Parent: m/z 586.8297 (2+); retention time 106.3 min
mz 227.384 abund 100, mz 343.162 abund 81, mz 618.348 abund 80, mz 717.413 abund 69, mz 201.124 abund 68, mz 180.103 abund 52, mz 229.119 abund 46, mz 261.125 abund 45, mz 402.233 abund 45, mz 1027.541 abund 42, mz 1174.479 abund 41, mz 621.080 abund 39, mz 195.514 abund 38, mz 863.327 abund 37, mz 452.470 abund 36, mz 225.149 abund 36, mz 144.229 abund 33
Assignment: DLNLVATLDAK
Confidence: 90%
PTMs: none; Chemical formula: C51H89N13O18; Monoisotopic mass: 1171.6449 Da; Explained intensity: 39%; Bond coverage: 4 of 10; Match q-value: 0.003; From protein: UDP-glucose 6-dehydrogenase (cps2K, Q9ZIH8); Position in protein: 58-68; Taxon: Streptococcus pneumoniae; Stretches of unproven order: D1-L2, A6-K11
Peak labels:
mz 227.384 abund 100 "?", mz 343.162 abund 81 "b3", mz 618.348 abund 80 "y6", mz 717.413 abund 69 "y7", mz 201.124 abund 68 "a2", mz 180.103 abund 52 "?", mz 229.119 abund 46 "b2", mz 261.125 abund 45 "?", mz 402.233 abund 45 "?", mz 1027.541 abund 42 "?", mz 1174.479 abund 41 "?", mz 621.080 abund 39 "?", mz 195.514 abund 38 "?", mz 863.327 abund 37 "?", mz 452.470 abund 36 "?", mz 225.149 abund 36 "?", mz 144.229 abund 33 "?"

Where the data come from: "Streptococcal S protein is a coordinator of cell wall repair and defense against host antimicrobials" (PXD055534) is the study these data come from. The analysed material came from Streptococcus pneumoniae D39. The sample: strain: D39; material: cell lysate; medium: C+Y medium; time: exponential phase (OD600 0.2); extract: GFP-Trap pull-down. Digestion protease: trypsin. Spectra from Orbitrap Exploris 480.